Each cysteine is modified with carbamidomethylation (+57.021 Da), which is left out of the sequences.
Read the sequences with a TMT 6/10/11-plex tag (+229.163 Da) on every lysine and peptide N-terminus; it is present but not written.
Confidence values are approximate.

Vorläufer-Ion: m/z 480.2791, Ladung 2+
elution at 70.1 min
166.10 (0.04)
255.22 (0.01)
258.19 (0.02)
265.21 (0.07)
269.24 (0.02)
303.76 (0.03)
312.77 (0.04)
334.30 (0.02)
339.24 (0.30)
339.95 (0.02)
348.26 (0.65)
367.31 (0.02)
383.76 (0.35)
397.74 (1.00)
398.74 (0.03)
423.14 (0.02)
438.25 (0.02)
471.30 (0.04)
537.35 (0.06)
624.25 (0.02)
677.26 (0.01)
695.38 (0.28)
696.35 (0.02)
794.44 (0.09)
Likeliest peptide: HAVSAVF
Chance of being right: 0.99
Close rivals: none
PTMs: only the fixed ones
Chemical formula: C42[13C]4H71N10[15N]O11
Mass error: -0.3 ppm
Share of listed intensity explained: 83%
Organism: Paratrimastix pyriformis
Precursor neutral mass: 958.544 Da
Residues whose order the peaks leave open: H1-A2
What each peak is: {"b6++": 397.74, "b5++": 348.26, "a1": 339.24, "b5": 695.38, "b6": 794.44, "y2": 265.21, "b3": 537.35, "b4++": 312.77, "y1": 166.10, "precursor-H2O++": 471.30, "b4": 624.25, "b5 iso1": 696.35, "b2": 438.25}

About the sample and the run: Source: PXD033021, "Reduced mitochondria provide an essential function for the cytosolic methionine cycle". Species sampled: Paratrimastix pyriformis. Recorded for this sample: material: cells; tmt channels: differential centrifugation subcellular fractions (LOPIT). The sample was digested using trypsin. Fragmentation was carried out by CID, with Orbitrap Fusion as the instrument. Fragment m/z values are accurate only to about 0.5.